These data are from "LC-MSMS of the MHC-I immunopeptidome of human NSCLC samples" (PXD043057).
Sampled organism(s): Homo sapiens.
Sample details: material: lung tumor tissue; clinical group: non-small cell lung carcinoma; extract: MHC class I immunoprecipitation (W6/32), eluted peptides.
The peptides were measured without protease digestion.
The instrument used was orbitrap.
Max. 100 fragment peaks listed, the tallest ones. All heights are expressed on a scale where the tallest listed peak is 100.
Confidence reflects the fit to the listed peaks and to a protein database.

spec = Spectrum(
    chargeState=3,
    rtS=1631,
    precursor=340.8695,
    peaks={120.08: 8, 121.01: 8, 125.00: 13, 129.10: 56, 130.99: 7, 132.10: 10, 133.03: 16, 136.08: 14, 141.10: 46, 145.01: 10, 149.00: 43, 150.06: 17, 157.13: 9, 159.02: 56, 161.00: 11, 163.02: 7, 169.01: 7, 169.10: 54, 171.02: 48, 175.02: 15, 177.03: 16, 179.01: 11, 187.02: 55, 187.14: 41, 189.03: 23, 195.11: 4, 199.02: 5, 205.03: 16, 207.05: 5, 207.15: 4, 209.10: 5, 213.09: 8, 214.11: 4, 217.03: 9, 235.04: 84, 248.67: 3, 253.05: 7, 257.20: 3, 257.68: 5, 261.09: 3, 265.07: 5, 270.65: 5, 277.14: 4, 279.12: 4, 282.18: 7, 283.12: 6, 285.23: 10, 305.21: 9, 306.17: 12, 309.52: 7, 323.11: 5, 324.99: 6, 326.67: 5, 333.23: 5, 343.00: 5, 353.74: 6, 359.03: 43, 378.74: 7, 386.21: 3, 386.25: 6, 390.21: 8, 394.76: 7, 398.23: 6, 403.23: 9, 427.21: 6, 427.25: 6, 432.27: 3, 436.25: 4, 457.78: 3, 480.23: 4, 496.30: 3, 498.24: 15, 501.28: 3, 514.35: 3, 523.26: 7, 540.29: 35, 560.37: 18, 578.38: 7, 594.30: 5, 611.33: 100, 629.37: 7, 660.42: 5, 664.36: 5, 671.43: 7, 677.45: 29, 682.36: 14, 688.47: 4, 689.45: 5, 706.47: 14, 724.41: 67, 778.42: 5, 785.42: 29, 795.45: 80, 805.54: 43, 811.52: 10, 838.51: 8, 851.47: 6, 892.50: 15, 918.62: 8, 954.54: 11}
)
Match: KPAIAHRDL
Match confidence: 65%
Other contenders: KPAIAHRDI [35%]
The sequence fits with Ile and with Leu.
Precursor neutral mass: 1019.587 Da
Fragment matches (best match):
y5 611.33
y7 795.45
y6 724.41
y4 540.29
y8 892.50
y5++ 306.17
y1 132.10
y3 403.23
y4-NH3 523.26
PAI internal 282.18
y7++ 398.23
y5-NH3 594.30
y4++ 270.65
y7-NH3 778.42
b8-H2O++ 436.25
AHRD internal 480.23
y3-NH3 386.21